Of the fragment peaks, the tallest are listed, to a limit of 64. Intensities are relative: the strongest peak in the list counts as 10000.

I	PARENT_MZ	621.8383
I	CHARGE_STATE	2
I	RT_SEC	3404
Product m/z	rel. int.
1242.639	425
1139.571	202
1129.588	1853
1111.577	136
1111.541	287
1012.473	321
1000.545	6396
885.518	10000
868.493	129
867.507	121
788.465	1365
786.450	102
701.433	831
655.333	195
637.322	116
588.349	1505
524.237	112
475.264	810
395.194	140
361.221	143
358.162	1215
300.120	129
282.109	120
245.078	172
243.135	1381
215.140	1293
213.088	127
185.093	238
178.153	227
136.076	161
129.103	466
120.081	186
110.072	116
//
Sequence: IEDPSLLNSRV 99%
Formula: C53H91N15O19 | Calculated monoisotopic mass: 1241.6616 Da | Explained intensity: 92% | Bonds covered: 8 of 10 | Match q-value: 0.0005 | Species: Homo sapiens | Observed mass: 1241.662 Da
Ion assignments: 361.221 (y3) | 475.264 (y4) | 588.349 (y5) | 701.433 (y6) | 788.465 (y7) | 885.518 (y8) | 1000.545 (y9) | 1129.588 (y10) | 243.135 (b2) | 358.162 (b3) | 655.333 (b6) | 867.507 (y8-H2O) | 868.493 (y8-NH3) | 1111.577 (y10-H2O) | 524.237 (b5-H2O) | 637.322 (b6-H2O) | 215.140 (a2) | 185.093 (int. PS) | 213.088 (int. DP) | 245.078 (int. ED) | 282.109 (int. DPS-H2O) | 300.120 (int. DPS)

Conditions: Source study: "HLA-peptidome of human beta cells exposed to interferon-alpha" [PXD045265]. The sample was taken from Homo sapiens. Conditions of this sample: strain: ECN90 beta-cell line; material: pancreatic beta cells; treatment: interferon-alpha; fraction: even HPLC fractions pool. A protease was not used on the sample before the peptides were measured. MS/MS acquired on Q Exactive HF.